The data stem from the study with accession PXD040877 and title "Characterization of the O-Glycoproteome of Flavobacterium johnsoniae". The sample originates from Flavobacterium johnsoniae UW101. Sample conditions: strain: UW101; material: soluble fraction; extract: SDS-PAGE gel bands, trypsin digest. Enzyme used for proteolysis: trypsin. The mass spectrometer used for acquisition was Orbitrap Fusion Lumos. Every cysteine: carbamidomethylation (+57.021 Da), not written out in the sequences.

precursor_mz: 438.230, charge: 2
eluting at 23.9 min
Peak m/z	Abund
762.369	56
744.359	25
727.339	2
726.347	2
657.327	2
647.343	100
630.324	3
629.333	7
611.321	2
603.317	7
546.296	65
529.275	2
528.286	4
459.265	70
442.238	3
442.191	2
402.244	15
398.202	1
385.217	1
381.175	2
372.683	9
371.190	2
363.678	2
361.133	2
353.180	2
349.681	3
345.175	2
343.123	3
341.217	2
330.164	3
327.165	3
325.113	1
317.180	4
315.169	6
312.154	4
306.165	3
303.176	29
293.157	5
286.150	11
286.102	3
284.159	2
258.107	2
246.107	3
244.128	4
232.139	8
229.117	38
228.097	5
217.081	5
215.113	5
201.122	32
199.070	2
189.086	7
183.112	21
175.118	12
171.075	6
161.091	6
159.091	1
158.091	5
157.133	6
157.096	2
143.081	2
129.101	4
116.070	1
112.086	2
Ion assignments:
647.343,y7
459.265,y5
546.296,y6
762.369,y8
229.117,b2
201.122,a2
303.176,y3
744.359,y8-18
402.244,y4
175.118,y1
286.150,y3-17
372.683,y8-18^2
232.139,y2
189.086,internal TS
629.333,y7-18
161.091,internal TS-28
315.169,y7-18^2
171.075,internal TS-18
158.091,y1-17
217.081,internal DT
228.097,internal TSG-18
215.113,y2-17
528.286,y6-18
312.154,b3-18
129.101,internal GV-28
244.128,internal SGV
330.164,b3
246.107,internal TSG
442.238,y5-17
345.175,internal TSGV
112.086,imm. R-17
361.133,internal DTSG
199.070,internal DT-18
157.096,internal GV
529.275,y6-17
385.217,y4-17
Rank 1: LDTSGVAGR (confidence 99%)
Modifications: none
Calculated monoisotopic mass: 874.4508 Da
Matched intensity: 86%
Bond coverage: 8 of 8
Protein: Small ribosomal subunit protein uS12 (rpsL, A5FMY5)
Position in protein: 102-110
Measured neutral mass: 874.445 Da